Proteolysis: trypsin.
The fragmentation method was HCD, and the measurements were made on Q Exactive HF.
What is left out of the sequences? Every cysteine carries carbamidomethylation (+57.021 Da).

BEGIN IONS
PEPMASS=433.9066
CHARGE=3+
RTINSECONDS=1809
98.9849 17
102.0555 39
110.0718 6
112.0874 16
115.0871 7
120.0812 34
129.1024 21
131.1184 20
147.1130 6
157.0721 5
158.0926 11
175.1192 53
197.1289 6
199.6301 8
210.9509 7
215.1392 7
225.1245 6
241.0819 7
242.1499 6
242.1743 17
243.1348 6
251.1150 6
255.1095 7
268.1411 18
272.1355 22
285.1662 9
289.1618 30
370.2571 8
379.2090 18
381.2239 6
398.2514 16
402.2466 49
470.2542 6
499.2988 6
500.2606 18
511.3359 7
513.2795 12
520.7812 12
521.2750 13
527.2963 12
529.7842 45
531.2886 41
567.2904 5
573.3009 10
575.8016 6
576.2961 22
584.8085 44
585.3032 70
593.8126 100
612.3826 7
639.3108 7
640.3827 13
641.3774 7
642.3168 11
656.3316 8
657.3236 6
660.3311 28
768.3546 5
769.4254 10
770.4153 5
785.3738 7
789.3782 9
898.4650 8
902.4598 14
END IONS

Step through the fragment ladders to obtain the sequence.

Since the precursor at m/z 433.9066 has charge 3+, its neutral mass is 1298.698 Da.

Reading the y ions from the C-terminus, with water plus a proton (19.018) as the start:
y1 175.1192: +156.1014 = R
y2 289.1618: +114.0426 = N
y3 402.2466: +113.0848 = L/I
y4 531.2886: +129.0420 = E
y5 660.3311: +129.0425 = E
y6 789.3782: +129.0471 = E
y7 902.4598: +113.0816 = L/I
Gap from the last y ion to MH+: 397.25 = an open gap

b ions in order from the N-terminus, measured from a proton (1.007):
b2 242.1499: +241.1426 = possibly L/I + Q
b3 398.2514: +156.1015 = R
b4 511.3359: +113.0845 = L/I
b5 640.3827: +129.0468 = E
b6 769.4254: +129.0427 = E
b7 898.4650: +129.0396 = E
Delta mass, final b ion to full peptide (MH+ minus water): 383.23 = an open gap

Combined: {241.1426}RLEEELNR. These steps give only the mass of each gap. Each L may be isoleucine.

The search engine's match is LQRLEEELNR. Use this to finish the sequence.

The gap of 241.1426 is LQ, calculated 241.143.
Its calculated mass is 1298.694 Da, and the precursor gives 1298.698.

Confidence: 0.99
Peaks accounted for: 102.0555 is E immonium, 112.0874 is R-NH3 immonium, 158.0926 is y1-NH3, 175.1192 is y1, 199.6301 is b3++, 215.1392 is internal LE-CO, 225.1245 is b2-NH3, 242.1499 is b2, 243.1348 is internal LE, 272.1355 is y2-NH3, 285.1662 is internal QR, 289.1618 is y2, 370.2571 is a3, 381.2239 is b3-NH3, 398.2514 is b3, 402.2466 is y3, 511.3359 is b4, 513.2795 is y4-H2O, 520.7812 is y8-H2O++, 521.2750 is y8-NH3++, 527.2963 is internal QRLE, 529.7842 is y8++, 531.2886 is y4, 584.8085 is y9-H2O++, 585.3032 is y9-NH3++, 593.8126 is y9++, 612.3826 is a5, 640.3827 is b5, 642.3168 is y5-H2O, 660.3311 is y5, 769.4254 is b6, 789.3782 is y6, 898.4650 is b7, 902.4598 is y7